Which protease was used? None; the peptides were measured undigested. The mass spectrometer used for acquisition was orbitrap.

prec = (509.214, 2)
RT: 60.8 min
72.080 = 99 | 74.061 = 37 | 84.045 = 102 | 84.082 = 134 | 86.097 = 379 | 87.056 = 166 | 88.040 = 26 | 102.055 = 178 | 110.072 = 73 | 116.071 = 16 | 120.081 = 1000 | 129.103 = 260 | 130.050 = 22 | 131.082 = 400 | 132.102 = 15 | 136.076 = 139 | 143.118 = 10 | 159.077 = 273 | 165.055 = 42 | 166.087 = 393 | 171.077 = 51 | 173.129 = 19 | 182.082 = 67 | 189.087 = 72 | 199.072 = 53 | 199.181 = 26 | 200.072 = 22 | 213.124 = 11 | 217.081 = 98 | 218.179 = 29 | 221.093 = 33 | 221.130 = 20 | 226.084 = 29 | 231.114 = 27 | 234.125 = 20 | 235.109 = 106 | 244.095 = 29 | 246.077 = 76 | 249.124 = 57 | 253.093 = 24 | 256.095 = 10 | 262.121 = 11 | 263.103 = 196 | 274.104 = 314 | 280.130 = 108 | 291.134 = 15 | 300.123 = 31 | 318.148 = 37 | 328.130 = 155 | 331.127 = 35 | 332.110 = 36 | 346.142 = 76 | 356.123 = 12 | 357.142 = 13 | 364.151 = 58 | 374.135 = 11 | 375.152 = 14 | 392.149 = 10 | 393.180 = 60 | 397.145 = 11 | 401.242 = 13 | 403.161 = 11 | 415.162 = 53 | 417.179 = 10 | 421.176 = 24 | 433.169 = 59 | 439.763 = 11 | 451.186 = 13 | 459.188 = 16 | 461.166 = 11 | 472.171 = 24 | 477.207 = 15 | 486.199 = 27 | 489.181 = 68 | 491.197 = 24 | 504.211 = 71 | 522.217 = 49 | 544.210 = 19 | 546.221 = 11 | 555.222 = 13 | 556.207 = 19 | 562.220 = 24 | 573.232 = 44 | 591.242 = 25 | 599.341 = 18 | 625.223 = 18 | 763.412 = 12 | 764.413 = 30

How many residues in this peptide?
It contains 9 residues.

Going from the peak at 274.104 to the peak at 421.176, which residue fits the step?
The interval measures 147.072 and matches phenylalanine (F), residue mass 147.068.

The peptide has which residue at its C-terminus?
Phenylalanine [F].

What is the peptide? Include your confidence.
SADFTSENF (99%)

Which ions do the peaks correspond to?
166.087 -> y1; 280.130 -> y2; 159.077 -> b2; 274.104 -> b3; 421.176 -> b4; 522.217 -> b5; 262.121 -> y2-H2O; 263.103 -> y2-NH3; 392.149 -> y3-NH3; 256.095 -> b3-H2O; 403.161 -> b4-H2O; 504.211 -> b5-H2O; 591.242 -> b6-H2O; 131.082 -> a2; 393.180 -> a4; 171.077 -> internal TS-H2O; 189.087 -> internal TS; 199.072 -> internal SE-H2O; 217.081 -> internal SE; 221.130 -> internal FT-CO; 226.084 -> internal EN-H2O; 231.114 -> internal FT-H2O; 244.095 -> internal EN; 249.124 -> internal FT; 331.127 -> internal SEN; 346.142 -> internal DFT-H2O; 364.151 -> internal DFT; 451.186 -> internal DFTS; 74.061 -> immonium T; 84.045 -> immonium E-H2O; 87.056 -> immonium N; 88.040 -> immonium D; 102.055 -> immonium E; 120.081 -> immonium F

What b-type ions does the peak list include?
b2, b3, b4 and b5.

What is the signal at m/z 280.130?
mz=280.130; ion=y2; description=the last 2 residues (NF), charge 1+

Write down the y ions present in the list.
y1 and y2.